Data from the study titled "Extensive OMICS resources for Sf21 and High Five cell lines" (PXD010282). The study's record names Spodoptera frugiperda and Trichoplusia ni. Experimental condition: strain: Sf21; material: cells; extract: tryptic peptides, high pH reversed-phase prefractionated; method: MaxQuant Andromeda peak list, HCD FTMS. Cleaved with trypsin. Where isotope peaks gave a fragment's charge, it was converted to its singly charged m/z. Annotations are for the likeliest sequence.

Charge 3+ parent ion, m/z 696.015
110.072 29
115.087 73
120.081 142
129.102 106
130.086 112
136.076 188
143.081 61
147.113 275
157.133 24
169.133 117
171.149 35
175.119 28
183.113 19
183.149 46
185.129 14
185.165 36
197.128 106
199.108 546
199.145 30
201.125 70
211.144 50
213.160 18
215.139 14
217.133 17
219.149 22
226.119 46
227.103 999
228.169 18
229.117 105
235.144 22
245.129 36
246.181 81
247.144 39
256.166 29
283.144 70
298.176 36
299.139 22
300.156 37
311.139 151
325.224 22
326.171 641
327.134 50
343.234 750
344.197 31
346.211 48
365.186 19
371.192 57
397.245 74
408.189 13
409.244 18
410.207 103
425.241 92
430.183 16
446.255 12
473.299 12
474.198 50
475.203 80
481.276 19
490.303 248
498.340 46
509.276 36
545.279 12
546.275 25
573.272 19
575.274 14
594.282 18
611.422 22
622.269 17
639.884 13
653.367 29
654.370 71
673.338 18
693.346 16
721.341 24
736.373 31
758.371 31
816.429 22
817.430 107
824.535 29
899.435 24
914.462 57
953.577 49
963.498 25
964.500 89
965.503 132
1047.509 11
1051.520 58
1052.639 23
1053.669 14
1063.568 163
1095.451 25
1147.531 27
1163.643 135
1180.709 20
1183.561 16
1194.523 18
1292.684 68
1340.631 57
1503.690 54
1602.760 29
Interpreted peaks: 147.113: y1+; 246.181: y2+; 409.244: y3+; 758.371: y6+; 914.462: y8+; 1051.520: y9+; 1340.631: y12+; 1503.690: y13+; 1602.760: y14+; 143.081: b2+; 256.166: b3+; 371.192: b4+; 693.346: b14++; 129.102: y1-H2O+; 130.086: y1-NH3+; 115.087: a2+; 228.169: a3+; 110.072: imm H; 136.076: imm Y
Plausible peptides: {"AAIDIVYSAMHGVGYEYVK": "99%"}
Modifications: none; Formula: C96H144N22O28S; Explained intensity: 17%; Cleavages seen: 13 of 18; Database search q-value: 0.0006; Measured neutral mass: 2085.023 Da